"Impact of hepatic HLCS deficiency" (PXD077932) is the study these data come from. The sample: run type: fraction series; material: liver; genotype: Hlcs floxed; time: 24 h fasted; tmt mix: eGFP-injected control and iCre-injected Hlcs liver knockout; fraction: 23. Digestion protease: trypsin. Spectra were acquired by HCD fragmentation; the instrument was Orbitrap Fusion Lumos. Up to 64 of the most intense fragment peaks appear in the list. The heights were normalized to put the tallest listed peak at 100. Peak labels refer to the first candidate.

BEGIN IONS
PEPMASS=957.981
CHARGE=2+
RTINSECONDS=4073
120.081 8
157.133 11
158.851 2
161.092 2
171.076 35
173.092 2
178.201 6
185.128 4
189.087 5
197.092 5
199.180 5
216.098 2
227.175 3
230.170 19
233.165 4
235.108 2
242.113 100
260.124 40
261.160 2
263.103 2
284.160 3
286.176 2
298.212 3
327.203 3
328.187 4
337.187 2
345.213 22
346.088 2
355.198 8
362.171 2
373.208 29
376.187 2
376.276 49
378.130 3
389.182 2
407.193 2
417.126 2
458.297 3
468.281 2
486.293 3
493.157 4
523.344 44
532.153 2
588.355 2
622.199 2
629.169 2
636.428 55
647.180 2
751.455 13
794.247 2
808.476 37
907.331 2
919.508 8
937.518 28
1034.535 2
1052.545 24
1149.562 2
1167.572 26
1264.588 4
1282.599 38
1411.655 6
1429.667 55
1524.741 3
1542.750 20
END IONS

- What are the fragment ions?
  [(376.276, "y1"), (523.344, "y2"), (636.428, "y3"), (751.455, "y4"), (808.476, "y5"), (937.518, "y6"), (1052.545, "y7"), (1167.572, "y8"), (1282.599, "y9"), (1429.667, "y10"), (1542.750, "y11"), (189.087, "b2"), (260.124, "b3"), (373.208, "b4"), (486.293, "b5"), (919.508, "y6-H2O"), (1034.535, "y7-H2O"), (1149.562, "y8-H2O"), (1264.588, "y9-H2O"), (1411.655, "y10-H2O"), (1524.741, "y11-H2O"), (171.076, "b2-H2O"), (242.113, "b3-H2O"), (355.198, "b4-H2O"), (468.281, "b5-H2O"), (161.092, "a2"), (345.213, "a4"), (458.297, "a5"), (157.133, "int. AI-CO"), (173.092, "int. TA"), (185.128, "int. AI"), (199.180, "int. II-CO"), (227.175, "int. II"), (233.165, "int. IF-CO"), (235.108, "int. FD-CO"), (261.160, "int. IF"), (263.103, "int. FD"), (286.176, "int. TAI"), (298.212, "int. AII"), (346.088, "int. DDD"), (376.187, "int. IFD"), (378.130, "int. FDD"), (417.126, "int. DDEG"), (493.157, "int. FDDD"), (120.081, "imm F"), (230.170, "cleaved tag")]

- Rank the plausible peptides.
  STAIIFDDDEGDLFK[TMT6plex], very strong, 99%

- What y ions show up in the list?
  y1, y2, y3, y4, y5, y6, y7, y8, y9, y10 and y11.

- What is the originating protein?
  WASH complex subunit 2 (Washc2, Q6PGL7), residues 472 to 486.

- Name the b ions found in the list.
  b2, b3, b4 and b5.